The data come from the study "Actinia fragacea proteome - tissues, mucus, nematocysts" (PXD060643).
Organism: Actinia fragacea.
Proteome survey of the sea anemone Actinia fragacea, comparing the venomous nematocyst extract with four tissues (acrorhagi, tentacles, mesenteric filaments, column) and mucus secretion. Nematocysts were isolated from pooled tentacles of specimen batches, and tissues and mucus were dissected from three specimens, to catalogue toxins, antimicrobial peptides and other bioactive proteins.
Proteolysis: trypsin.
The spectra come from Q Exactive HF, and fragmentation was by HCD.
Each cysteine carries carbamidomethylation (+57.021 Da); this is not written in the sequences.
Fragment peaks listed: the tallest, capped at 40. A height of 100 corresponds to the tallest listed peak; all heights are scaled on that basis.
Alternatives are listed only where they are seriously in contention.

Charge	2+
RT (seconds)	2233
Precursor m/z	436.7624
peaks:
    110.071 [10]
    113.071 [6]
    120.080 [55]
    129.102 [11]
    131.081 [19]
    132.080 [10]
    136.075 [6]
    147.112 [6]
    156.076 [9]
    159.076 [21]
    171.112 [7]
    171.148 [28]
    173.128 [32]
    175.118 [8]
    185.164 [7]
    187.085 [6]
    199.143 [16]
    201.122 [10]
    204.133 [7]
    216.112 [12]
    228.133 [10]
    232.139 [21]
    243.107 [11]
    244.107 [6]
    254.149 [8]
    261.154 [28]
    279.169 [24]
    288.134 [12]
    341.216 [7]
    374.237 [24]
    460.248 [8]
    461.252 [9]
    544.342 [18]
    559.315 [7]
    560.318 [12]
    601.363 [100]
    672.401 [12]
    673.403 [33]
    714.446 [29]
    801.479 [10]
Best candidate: ASLGGILGGK - 0.99
Mods: none | Calculated mass: 871.5127 Da | Bonds covered: 8 of 9 | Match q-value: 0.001 | Protein match: Islet cell autoantigen 1-like isoform X1 (LOC116295770, A0A6P8HVZ6) | Location: 585-594 | Measured neutral mass: 871.510 Da | Residues the ladder does not order: G5-I6
Annotated peaks: 129.102 -> y1-H2O | 131.081 -> a2 | 147.112 -> y1 | 159.076 -> b2 | 171.112 -> internal LG | 173.128 -> internal SL-CO | 201.122 -> internal SL | 204.133 -> y2 | 228.133 -> internal LGG | 254.149 -> b3-H2O | 261.154 -> y3 | 341.216 -> internal LGGI | 374.237 -> y4 | 544.342 -> y6 | 601.363 -> y7 | 714.446 -> y8 | 801.479 -> y9